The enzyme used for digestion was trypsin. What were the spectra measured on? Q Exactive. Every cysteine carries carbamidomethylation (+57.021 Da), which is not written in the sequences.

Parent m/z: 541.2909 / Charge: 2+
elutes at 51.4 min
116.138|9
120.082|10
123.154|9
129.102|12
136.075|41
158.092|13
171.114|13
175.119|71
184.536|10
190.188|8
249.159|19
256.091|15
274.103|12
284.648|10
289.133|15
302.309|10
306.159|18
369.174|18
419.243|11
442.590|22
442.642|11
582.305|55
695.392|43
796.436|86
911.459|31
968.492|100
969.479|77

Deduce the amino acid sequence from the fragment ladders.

The precursor at m/z 541.2909, charge 2+, has a neutral mass of 1080.567 Da.

y ions, from the C-terminus, starting at water plus a proton (19.018):
y1 175.119: +156.101 = R
y2 306.159: +131.040 = M
y3 419.243: +113.084 = L/I
y4 582.305: +163.062 = Y
y5 695.392: +113.087 = L/I
y6 796.436: +101.044 = T
y7 911.459: +115.023 = D
y8 968.492: +57.033 = G
What remains between the final y ion and the whole peptide (MH+)? 113.08 = L/I

So the match is IGDTLYIMR, and its mass works out to 1080.564 Da. The mass differences alone cannot distinguish L from I.

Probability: 0.99
Interpreted peaks:
y(1) 175.12
y(2) 306.16
y(3) 419.24
y(4) 582.31
y(5) 695.39
y(6) 796.44
y(7) 911.46
y(8) 968.49
b(2) 171.11
y(1)-NH3 158.09
y(2)-NH3 289.13
b(4)-H2O 369.17
int. GDT-H2O 256.09
int. GDT 274.10
imm Y 136.08